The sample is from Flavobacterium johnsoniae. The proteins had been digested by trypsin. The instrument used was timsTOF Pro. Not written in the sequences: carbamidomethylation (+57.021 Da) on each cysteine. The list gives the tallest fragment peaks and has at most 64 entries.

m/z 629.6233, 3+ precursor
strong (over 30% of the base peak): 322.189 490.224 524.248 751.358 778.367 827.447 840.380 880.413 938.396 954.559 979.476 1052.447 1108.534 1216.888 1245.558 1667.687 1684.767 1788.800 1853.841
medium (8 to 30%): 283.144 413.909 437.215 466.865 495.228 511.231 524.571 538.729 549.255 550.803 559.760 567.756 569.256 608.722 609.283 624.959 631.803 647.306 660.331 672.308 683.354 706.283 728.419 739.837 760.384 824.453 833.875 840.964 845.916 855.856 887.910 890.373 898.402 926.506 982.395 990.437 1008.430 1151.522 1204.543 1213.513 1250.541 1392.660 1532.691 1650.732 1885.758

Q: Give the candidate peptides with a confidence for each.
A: TTEYFHEVENISDFR
Est. probability: 99%

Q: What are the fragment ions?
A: 524.25 is y4, 1684.77 is y13, 778.37 is y12^2, 322.19 is y2, 979.48 is y8, 1108.53 is y9, 880.41 is y7, 1392.66 is y11, 833.88 is y13-18^2, 495.23 is b8-18^2, 890.37 is b7-18, 437.22 is y3, 1250.54 is b10